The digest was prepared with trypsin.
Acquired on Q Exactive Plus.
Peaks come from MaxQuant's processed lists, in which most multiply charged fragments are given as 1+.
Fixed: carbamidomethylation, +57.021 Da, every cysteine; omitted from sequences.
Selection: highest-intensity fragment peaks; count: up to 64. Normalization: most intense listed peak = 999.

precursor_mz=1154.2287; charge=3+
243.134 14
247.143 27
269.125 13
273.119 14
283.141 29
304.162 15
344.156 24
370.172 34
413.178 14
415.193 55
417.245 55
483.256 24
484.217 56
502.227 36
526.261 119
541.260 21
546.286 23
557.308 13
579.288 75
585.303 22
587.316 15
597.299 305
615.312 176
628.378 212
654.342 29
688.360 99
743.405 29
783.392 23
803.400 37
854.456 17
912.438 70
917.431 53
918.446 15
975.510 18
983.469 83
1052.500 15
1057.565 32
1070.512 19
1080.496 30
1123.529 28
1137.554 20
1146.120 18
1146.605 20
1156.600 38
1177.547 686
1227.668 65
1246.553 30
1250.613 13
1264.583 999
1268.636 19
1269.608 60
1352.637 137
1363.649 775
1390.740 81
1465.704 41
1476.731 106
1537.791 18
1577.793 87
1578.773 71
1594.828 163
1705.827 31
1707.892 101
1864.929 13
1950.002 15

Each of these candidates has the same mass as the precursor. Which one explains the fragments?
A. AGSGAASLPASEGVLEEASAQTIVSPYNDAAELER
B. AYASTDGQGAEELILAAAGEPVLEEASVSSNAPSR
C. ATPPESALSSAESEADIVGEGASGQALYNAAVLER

A

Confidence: confident
Peak annotations: y(2) 304.162, y(3) 417.245, y(4) 546.286, y(6) 688.360, y(8) 917.431, y(9) 1080.496, y(10) 1177.547, y(11) 1264.583, y(12) 1363.649, y(13) 1476.731, y(14) 1577.793, y(15) 1705.827, b(4) 273.119, b(5) 344.156, b(6) 415.193, b(7) 502.227, b(8) 615.312, b(10) 783.392, b(15) 1268.636, b(7)-H2O 484.217, b(8)-H2O 597.299, b(14)-H2O 1137.554, a(8) 587.316, LE internal 243.134, PASEGV internal 541.260